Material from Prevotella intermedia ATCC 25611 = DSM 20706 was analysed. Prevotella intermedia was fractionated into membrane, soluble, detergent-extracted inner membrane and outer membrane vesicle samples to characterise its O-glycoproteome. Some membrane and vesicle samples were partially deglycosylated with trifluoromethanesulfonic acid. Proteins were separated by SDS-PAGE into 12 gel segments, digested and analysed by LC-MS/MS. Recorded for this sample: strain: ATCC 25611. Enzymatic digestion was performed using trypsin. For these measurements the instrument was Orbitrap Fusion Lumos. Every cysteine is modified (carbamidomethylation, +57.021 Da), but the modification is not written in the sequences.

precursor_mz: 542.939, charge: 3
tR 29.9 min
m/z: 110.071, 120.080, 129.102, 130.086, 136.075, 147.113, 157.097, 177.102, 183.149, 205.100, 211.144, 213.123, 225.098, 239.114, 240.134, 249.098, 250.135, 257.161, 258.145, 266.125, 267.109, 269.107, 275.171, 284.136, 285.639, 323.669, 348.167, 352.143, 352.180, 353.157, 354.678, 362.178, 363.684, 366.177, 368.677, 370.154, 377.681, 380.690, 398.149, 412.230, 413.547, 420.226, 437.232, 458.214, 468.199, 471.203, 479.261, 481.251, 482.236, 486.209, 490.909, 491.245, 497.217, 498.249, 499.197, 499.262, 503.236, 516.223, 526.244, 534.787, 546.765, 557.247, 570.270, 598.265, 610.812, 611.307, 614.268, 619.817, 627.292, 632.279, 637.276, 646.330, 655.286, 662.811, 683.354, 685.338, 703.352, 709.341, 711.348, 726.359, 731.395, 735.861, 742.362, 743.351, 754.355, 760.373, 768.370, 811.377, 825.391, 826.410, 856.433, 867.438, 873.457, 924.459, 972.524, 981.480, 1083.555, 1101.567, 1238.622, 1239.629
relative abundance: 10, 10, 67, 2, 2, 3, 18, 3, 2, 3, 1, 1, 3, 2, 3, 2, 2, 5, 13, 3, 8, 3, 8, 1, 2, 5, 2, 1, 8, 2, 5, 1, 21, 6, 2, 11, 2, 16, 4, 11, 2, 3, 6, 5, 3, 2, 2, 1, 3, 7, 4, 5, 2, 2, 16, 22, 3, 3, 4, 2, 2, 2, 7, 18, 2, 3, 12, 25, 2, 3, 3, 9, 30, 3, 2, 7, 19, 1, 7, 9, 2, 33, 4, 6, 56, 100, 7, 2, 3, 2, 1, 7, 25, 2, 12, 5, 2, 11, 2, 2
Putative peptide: GVTMHEVIGGFSHQK, 99%
Modifications: none; Monoisotopic mass: 1625.7984 Da; Intensity explained: 82%; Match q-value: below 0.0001; Observed mass: 1625.795 Da; Stretches of unproven order: G1-V2
Labelled peaks: 110.07 imm. H, 120.08 imm. F, 129.10 a2, 130.09 y1-NH3, 147.11 y1, 157.10 b2, 225.10 int SH, 239.11 int HE-CO, 240.13 b3-H2O, 249.10 int HE-H2O, 250.14 y4++, 257.16 y2-H2O, 258.15 b3, 266.13 int HQ, 267.11 int HE, 269.11 int MH, 275.17 y2, 323.67 y5++, 348.17 int HEV-H2O, 352.14 int TMH-H2O, 352.18 y6++, 353.16 int SHQ, 366.18 int HEV, 368.68 b7-H2O++, 370.15 int TMH, 377.68 b7++, 380.69 y7++, 398.15 int MHE, 412.23 y3, 437.23 y8++, 479.26 int HEVI, 481.25 y4-H2O, 482.24 y4-NH3, 490.91 y13+++, 491.25 b10++, 497.22 int MHEV, 498.25 a5, 499.20 int TMHE, 499.26 y4, 526.24 b5, 610.81 y11-H2O++, 611.31 y11-NH3++, 619.82 y11++, 627.29 a6, 637.28 b6-H2O, 646.33 y5, 655.29 b6, 685.34 y12++, 703.35 y6, 726.36 a7, 735.86 y13++, 742.36 y7-H2O, 743.35 y7-NH3, 754.36 b7, 760.37 y7, 856.43 y8-NH3, 867.44 b8, 873.46 y8, 924.46 b9, 972.52 y9, 981.48 b10, 1083.56 y10-H2O, 1101.57 y10, 1238.62 y11, 1239.63 y11 13C